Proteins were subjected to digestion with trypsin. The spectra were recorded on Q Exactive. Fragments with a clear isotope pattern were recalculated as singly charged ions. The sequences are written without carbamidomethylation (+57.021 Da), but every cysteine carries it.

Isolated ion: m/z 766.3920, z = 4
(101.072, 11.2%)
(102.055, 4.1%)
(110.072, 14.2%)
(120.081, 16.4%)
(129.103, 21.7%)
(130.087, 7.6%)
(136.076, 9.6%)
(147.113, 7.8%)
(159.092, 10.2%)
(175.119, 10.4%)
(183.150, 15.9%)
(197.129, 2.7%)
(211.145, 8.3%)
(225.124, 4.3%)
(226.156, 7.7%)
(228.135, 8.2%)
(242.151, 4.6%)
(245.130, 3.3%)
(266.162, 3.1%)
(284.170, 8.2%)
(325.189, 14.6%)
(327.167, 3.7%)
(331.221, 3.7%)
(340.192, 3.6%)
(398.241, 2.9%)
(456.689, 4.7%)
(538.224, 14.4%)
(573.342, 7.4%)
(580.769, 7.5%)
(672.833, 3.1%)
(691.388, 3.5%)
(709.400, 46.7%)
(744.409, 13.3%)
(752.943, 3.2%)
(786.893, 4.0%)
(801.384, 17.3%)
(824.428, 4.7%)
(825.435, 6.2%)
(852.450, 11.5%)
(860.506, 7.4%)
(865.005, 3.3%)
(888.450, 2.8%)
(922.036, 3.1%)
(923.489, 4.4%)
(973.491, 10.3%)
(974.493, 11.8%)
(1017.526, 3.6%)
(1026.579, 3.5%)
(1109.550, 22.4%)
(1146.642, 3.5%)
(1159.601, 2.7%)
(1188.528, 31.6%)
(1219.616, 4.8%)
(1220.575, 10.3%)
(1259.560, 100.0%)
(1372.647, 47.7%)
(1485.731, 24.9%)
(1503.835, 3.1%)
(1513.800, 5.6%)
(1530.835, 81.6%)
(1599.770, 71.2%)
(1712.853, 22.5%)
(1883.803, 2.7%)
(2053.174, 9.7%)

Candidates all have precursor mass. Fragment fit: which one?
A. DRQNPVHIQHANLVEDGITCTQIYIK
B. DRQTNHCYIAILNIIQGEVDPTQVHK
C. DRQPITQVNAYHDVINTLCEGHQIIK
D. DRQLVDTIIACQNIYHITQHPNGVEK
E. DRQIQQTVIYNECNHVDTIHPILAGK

B, that is, DRQTNHCYIAILNIIQGEVDPTQVHK. How many b and y ions match? 2 for A, 15 for B, 2 for C, 3 for D and 2 for E.

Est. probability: 0.99
Ion assignments: y1 = 147.113, y2 = 284.170, y6 = 709.400, y7 = 824.428, y8 = 923.489, y10 = 1109.550, y23(3+) = 888.450, b7(2+) = 456.689, b8(2+) = 538.224, b9 = 1188.528, b10 = 1259.560, b11 = 1372.647, b12 = 1485.731, b13 = 1599.770, b14 = 1712.853, y1-H2O = 129.103, y1-NH3 = 130.087, y2-H2O = 266.162, y6-H2O = 691.388, y11-H2O = 1219.616, y11-NH3 = 1220.575, int. LN = 228.135, int. IQ = 242.151, int. PTQ = 327.167, Q immonium = 101.072, E immonium = 102.055, H immonium = 110.072, Y immonium = 136.076